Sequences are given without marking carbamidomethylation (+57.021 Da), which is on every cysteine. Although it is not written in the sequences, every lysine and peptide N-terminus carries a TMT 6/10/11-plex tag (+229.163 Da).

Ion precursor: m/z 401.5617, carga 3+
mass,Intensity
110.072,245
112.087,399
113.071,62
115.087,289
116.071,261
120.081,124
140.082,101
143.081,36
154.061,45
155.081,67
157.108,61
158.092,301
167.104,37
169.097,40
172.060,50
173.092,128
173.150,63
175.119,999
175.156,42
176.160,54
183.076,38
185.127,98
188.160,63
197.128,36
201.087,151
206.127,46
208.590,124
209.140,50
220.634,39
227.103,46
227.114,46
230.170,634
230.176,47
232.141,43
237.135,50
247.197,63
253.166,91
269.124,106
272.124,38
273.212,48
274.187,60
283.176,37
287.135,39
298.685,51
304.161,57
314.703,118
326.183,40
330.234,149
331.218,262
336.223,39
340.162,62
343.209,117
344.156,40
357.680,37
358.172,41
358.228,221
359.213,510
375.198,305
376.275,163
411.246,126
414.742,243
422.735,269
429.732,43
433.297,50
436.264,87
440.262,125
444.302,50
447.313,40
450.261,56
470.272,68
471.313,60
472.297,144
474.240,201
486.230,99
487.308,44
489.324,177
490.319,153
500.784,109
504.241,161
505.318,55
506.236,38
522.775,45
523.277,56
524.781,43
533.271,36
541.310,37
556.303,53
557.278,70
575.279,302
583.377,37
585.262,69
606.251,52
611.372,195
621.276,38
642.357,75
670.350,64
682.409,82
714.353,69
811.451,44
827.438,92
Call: ELRAEAER (prob. 99%)
PTMs: only the fixed ones | Precursor mass error: +1.2 ppm | Explained intensity: 49% | Observed mass: 1201.663 Da | Order not fixed by the main ion series: none
Annotation:
y1: 175.119
y2: 304.161
y3: 375.198
y4: 504.241
y5: 575.279
y7^2+: 422.735
b1: 359.213
b2: 472.297
b3^2+: 314.703
b5^2+: 414.742
b6^2+: 450.261
y1-18: 157.108
y1-17: 158.092
y2-17: 287.135
y3-17: 358.172
y4-18: 486.230
y6-17: 714.353
y6-17^2+: 357.680
y7-17: 827.438
b3-17: 611.372
b4-17: 682.409
b5-17: 811.451
a1: 331.218
a2: 444.302
internal AEA: 272.124
internal LRAE: 470.272
immonium R-17: 112.087
intact tag: 230.170

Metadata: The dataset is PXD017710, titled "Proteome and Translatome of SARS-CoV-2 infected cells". Source organism: Homo sapiens. Recorded for this sample: run type: fraction series; material: cells; fraction: 1. Enzyme: trypsin. MS2 spectra: HCD, acquired on Q Exactive HF.